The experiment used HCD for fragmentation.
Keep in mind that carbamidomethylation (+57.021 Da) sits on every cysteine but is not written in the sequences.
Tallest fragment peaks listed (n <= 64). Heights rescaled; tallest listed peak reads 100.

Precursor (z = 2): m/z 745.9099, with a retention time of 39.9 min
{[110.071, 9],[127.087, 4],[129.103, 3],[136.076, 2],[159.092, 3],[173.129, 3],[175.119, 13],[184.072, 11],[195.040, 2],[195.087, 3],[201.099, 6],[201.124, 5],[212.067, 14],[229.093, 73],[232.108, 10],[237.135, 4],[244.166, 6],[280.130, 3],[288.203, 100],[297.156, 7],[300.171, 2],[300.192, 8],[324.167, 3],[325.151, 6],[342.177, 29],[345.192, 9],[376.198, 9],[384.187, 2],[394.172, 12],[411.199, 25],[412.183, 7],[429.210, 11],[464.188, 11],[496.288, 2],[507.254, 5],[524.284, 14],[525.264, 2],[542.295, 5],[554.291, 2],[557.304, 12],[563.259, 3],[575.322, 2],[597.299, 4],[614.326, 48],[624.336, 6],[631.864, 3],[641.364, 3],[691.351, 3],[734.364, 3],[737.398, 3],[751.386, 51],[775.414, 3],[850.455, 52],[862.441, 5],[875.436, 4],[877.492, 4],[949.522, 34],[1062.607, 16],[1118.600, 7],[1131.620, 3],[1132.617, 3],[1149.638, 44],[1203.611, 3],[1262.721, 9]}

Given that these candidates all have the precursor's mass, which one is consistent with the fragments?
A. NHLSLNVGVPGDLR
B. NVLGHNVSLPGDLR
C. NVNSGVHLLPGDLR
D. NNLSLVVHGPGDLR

Answer D: NNLSLVVHGPGDLR. The number of matched b and y ions is 4 for A, 5 for B, 4 for C and 20 for D.

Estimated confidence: almost certain
Peaks accounted for: [(175.119, "y(1) +R"), (288.203, "y(2) +L"), (557.304, "y(5) +PGD"), (614.326, "y(6) +G"), (751.386, "y(7) +H"), (376.198, "y(7)++"), (850.455, "y(8) +V"), (949.522, "y(9) +V"), (1062.607, "y(10) +L"), (1149.638, "y(11) +S"), (575.322, "y(11)++"), (1262.721, "y(12) +L"), (631.864, "y(12)++"), (229.093, "b(2) +NN"), (342.177, "b(3) +L"), (429.210, "b(4) +S"), (542.295, "b(5) +L"), (641.364, "b(6) +V"), (877.492, "b(8) +VH"), (1203.611, "b(12)"), (597.299, "y(6)-NH3"), (734.364, "y(7)-NH3"), (1131.620, "y(11)-H2O"), (1132.617, "y(11)-NH3"), (212.067, "b(2)-NH3"), (324.167, "b(3)-H2O"), (325.151, "b(3)-NH3"), (411.199, "b(4)-H2O"), (412.183, "b(4)-NH3"), (524.284, "b(5)-H2O"), (525.264, "b(5)-NH3"), (624.336, "b(6)-NH3"), (201.099, "a(2)"), (737.398, "p-NH3++"), (173.129, "LS-CO internal"), (195.087, "HG internal"), (201.124, "LS internal"), (237.135, "VH internal"), (300.192, "SLV internal"), (110.071, "Imm-H")]